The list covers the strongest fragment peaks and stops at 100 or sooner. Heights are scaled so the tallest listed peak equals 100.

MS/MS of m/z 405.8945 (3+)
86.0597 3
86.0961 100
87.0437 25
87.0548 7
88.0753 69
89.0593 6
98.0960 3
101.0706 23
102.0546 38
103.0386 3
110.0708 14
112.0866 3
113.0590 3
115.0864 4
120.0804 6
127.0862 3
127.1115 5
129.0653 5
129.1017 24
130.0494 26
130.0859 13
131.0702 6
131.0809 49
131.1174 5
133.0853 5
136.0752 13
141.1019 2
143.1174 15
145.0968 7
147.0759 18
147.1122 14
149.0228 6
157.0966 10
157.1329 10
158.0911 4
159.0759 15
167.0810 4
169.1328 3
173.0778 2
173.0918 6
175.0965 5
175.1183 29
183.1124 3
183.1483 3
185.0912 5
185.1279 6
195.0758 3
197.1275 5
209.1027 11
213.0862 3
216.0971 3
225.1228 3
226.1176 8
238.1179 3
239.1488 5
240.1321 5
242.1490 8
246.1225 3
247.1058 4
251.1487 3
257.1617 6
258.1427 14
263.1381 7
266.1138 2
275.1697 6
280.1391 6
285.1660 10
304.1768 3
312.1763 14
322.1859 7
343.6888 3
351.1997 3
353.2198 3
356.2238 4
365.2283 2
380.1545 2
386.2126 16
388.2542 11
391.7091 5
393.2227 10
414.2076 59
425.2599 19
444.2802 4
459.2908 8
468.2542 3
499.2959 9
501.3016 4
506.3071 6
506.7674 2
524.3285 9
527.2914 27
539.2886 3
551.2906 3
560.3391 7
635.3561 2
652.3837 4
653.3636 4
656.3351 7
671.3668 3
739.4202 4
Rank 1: (cam)-RAELETALQK (prob. 65%); else anything else (prob. 35%)
Neutral mass: 1214.662 Da
Assignments:
147.1122 → y1
275.1697 → y2
388.2542 → y3
459.2908 → y4
560.3391 → y5
285.1660 → b2
414.2076 → b3
527.2914 → b4
656.3351 → b5
129.1017 → y1-H2O
130.0859 → y1-NH3
257.1617 → y2-H2O
258.1427 → y2-NH3
671.3668 → y6-H2O
393.2227 → y7-NH3++
386.2126 → a3
499.2959 → a4
86.0961 → immonium L/I
101.0706 → immonium Q
102.0546 → immonium E
112.0866 → immonium R-NH3

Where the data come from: Sample conditions: genotype: wild type. Protease used: trypsin. Fragmentation technique: HCD.